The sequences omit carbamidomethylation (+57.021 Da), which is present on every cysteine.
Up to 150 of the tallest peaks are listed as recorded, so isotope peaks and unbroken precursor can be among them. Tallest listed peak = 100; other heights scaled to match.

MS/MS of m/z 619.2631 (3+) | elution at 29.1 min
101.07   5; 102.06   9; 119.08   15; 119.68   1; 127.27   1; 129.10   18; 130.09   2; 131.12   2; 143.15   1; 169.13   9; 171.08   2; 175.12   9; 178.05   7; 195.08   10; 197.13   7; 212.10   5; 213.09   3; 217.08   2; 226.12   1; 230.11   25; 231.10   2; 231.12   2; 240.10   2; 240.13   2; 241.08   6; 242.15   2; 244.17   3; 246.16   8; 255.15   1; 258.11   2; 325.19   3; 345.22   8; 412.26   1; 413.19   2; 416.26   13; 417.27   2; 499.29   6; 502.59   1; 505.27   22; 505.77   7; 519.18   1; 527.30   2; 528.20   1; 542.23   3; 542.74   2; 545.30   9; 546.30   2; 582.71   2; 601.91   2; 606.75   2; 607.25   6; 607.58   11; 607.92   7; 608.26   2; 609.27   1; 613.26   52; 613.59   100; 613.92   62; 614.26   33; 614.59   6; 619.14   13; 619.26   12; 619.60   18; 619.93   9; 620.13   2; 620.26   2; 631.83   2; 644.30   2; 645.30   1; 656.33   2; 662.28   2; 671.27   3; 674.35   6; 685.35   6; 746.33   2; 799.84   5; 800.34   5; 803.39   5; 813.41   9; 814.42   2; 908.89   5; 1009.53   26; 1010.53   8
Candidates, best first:
1) QEEKEEEEEEEAVAR, carrying a sodium ion in place of a proton (+21.982 Da) at an undetermined site: probable, 90%
From protein: Chromogranin-A (Chga, P26339)
Location: 235-249
Annotated peaks: 175.12 -> y1, 246.16 -> y2, 345.22 -> y3, 416.26 -> y4, 545.30 -> y5, 674.35 -> y6, 803.39 -> y7, 542.23 -> y9^2+, 606.75 -> y10^2+, 671.27 -> y11^2+, 799.84 -> y13^2+, 258.11 -> b2, 527.30 -> y5-18, 656.33 -> y6-18, 662.28 -> y11-18^2+, 240.10 -> b2-18, 241.08 -> b2-17, 582.71 -> b9-18^2+, 101.07 -> a1, 230.11 -> a2, 613.26 -> p-18^3+, 613.59 -> p-17^3+, 242.15 -> int(AVA), 102.06 -> imm E, 231.12 -> a2 iso1, 417.27 -> y4 iso1, 546.30 -> y5 iso1, 613.92 -> p-17^3+ iso1, 614.26 -> p-17^3+ iso2, 614.59 -> p-17^3+ iso3, 800.34 -> y13^2+ iso1

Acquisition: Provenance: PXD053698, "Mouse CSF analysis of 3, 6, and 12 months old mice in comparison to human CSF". Species in the dataset: Homo sapiens and Mus musculus. Sample conditions: material: cerebrospinal fluid. The protease used was trypsin. MS instrument: Q Exactive | fragmentation: HCD.